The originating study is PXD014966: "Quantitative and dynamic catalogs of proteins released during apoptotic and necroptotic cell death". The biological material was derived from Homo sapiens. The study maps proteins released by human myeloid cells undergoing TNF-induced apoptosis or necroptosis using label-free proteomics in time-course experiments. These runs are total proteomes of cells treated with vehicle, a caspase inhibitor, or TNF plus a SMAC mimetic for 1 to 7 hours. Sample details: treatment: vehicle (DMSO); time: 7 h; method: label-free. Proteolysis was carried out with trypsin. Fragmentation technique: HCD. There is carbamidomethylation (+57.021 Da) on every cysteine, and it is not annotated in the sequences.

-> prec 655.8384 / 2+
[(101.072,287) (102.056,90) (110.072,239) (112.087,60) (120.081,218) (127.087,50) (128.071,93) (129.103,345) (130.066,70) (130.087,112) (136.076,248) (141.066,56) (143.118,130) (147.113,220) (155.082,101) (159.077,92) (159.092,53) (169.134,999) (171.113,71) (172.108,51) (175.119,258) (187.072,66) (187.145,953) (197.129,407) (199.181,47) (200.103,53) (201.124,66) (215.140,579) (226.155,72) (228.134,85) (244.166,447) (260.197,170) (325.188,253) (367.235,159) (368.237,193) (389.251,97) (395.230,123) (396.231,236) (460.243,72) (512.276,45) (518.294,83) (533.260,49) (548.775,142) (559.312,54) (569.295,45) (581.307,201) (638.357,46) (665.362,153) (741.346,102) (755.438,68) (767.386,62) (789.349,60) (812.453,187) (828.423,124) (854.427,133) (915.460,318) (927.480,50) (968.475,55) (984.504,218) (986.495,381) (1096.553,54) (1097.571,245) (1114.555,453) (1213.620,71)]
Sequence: PVQASYFETLR
Match probability: 0.99
Mods: none; Calculated mass: 1309.6667 Da; Error: -3.4 ppm; Protein: Diphosphoinositol polyphosphate phosphohydrolase 1 (NUDT3, O95989); Location: 134-144; Organism: Homo sapiens; Order not fixed by the main ion series: T9-L10
Interpreted peaks: 169.134: a2+ | 187.145: internal TL-CO | 215.140: internal TL | 1114.555: y9+ | 197.129: b2+ | 986.495: y8+ | 915.460: y7+ | 101.072: immonium Q | 175.119: y1+ | 325.188: b3+ | 136.076: immonium Y | 120.081: immonium F | 665.362: y5+ | 548.775: y9-H2O++ | 828.423: y6+ | 389.251: y3+ | 159.077: internal AS | 102.056: immonium E | 228.134: internal VQ | 518.294: y4+ | 1213.620: y10+ | 112.087: immonium R-NH3 | 141.066: internal AS-H2O | 1096.553: y9-H2O+ | 200.103: internal QA | 172.108: internal QA-CO